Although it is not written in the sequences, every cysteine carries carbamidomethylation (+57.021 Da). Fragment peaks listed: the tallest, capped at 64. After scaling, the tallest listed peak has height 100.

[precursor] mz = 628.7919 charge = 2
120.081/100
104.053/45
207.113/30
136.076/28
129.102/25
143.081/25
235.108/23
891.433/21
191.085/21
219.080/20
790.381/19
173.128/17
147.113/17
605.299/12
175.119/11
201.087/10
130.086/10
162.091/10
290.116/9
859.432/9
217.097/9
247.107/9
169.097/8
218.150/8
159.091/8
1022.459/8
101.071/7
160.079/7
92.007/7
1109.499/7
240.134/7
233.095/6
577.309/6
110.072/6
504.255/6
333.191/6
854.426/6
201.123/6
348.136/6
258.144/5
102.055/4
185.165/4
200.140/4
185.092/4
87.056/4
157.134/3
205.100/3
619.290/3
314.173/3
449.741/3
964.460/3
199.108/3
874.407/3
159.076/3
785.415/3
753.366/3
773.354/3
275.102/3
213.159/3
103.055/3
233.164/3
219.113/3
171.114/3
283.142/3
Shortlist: {"FSMTGQTGNWK": "99%"}
PTMs: none | Elemental formula: C55H81N15O17S | Matched intensity: 64% | Backbone bonds with an ion: 8 of 10 | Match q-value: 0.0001 | Residues whose order the peaks leave open: G5-Q6, G8-N9
Matched peaks: 120.081 (imm. F), 104.053 (imm. M), 207.113 (a2), 129.102 (y1-H2O), 235.108 (b2), 891.433 (y8), 191.085 (int SM-CO), 219.080 (int SM), 790.381 (y7), 147.113 (y1), 605.299 (y5), 130.086 (y1-NH3), 290.116 (int MTG), 217.097 (b2-H2O), 159.091 (imm. W), 1022.459 (y9), 101.071 (imm. Q), 1109.499 (y10), 233.095 (int MT), 504.255 (y4), 333.191 (y2), 348.136 (b3-H2O), 87.056 (imm. N), 205.100 (int MT-CO), 874.407 (y8-NH3), 159.076 (int TG), 773.354 (y7-NH3)

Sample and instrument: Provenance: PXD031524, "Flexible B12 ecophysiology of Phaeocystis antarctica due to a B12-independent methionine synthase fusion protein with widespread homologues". organism=Phaeocystis antarctica. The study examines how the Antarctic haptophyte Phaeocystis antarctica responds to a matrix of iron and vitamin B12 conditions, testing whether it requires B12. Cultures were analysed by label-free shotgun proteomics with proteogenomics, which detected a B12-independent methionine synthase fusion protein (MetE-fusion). The protein sample was treated with trypsin for digestion. Instrument: Q Exactive.